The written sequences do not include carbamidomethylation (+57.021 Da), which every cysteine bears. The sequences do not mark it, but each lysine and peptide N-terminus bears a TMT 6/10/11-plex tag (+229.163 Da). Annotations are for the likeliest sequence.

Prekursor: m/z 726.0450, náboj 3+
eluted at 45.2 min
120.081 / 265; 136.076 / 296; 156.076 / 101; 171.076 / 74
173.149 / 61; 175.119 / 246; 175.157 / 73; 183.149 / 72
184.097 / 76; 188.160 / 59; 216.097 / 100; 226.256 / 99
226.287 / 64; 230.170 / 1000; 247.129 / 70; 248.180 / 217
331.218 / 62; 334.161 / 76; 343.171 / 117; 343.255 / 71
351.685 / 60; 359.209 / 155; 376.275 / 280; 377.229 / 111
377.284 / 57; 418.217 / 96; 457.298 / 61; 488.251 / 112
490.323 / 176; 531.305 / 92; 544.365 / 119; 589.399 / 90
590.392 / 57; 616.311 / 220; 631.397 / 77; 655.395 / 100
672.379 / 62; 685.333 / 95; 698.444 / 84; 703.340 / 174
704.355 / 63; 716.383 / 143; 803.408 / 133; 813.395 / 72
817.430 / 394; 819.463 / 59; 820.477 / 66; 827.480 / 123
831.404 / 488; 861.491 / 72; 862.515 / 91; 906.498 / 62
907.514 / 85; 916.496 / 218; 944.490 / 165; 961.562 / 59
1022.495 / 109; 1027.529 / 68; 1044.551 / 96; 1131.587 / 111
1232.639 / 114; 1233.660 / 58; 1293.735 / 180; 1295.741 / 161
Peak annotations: 175.119 is y1 +R, 418.217 is y3 +GW, 531.305 is y4 +I, 716.383 is y6 +GQ, 817.430 is y7 +T, 916.496 is y8 +V, 1044.551 is y9 +Q, 1131.587 is y10 +S, 1232.639 is y11 +T, 359.209 is b1 +E, 488.251 is b2 +E, 616.311 is b3 +Q, 703.340 is b4 +S, 831.404 is b5 +Q, 944.490 is b6 +I, 685.333 is b4-H2O, 813.395 is b5-H2O, 1027.529 is b7-H2O, 331.218 is a1, 803.408 is a5, 230.170 is intact tag
ID: EEQSQITSQVTGQIGWR [high, 99%]
Modifications: only the fixed ones
Chemical formula: C90[13C]4H151N26[15N]O32
Calculated mass: 2175.1123 Da
Precursor mass error: +0.4 ppm
Matched intensity: 49%
Cleavages seen: 14 of 16
Protein match: AP-2 complex subunit mu (AP2M1, Q96CW1)
Organism: Homo sapiens
Neutral mass: 2175.113 Da

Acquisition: This sample is of Homo sapiens origin. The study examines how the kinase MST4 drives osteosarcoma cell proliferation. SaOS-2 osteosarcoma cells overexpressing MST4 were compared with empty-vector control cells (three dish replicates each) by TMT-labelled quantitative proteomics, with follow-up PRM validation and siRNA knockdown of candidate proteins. The proteins had been digested by trypsin. Tandem mass spectra were obtained on Orbitrap Fusion by means of HCD fragmentation.